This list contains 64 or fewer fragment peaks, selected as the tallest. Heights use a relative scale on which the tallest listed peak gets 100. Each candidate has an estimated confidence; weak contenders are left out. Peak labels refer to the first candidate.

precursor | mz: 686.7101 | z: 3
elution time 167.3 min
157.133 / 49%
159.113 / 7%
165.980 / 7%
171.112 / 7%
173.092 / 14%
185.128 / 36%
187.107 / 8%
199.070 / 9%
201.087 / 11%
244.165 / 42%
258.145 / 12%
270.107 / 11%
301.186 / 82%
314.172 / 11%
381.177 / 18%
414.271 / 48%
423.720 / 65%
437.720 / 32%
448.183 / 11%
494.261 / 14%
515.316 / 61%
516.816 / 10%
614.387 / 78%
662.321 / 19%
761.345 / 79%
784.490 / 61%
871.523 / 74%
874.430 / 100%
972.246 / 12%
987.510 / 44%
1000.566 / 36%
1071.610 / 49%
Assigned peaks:
| m/z | ion |
|---|---|
| 244.165 | y2 |
| 301.186 | y3 |
| 414.271 | y4 |
| 515.316 | y5 |
| 614.387 | y6 |
| 784.490 | y8 |
| 871.523 | y9 |
| 1000.566 | y10 |
| 1071.610 | y11 |
| 185.128 | b2 |
| 314.172 | b3 |
| 761.345 | b7 |
| 381.177 | b7++ |
| 874.430 | b8 |
| 437.720 | b8++ |
| 987.510 | b9 |
| 494.261 | b9++ |
| 157.133 | a2 |
| 159.113 | internal SV-CO |
| 171.112 | internal VA |
| 173.092 | internal AE-CO |
| 187.107 | internal SV |
| 201.087 | internal AE |
| 258.145 | internal EK |
| 448.183 | internal KGM[+15.9949]D |
Leading candidate: ALEKGM[+15.9949]DILAESVAVTLGPK
Confidence: high, 99%
Lower-ranked matches: none in contention
Explained intensity: 88%
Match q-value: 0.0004
Residues the ladder does not order: A1-L2, K4-D7, V13-A14, P19-K20

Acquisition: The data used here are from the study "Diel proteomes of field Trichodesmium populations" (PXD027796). Sample details: organism: Trichodesmium; material: colonies of mixed morphology; setting: open ocean surface, subtropical Atlantic; extract: SDS protein extract, tryptic digest. Enzymatic digestion was performed using trypsin. Spectra were acquired on Q Exactive HF.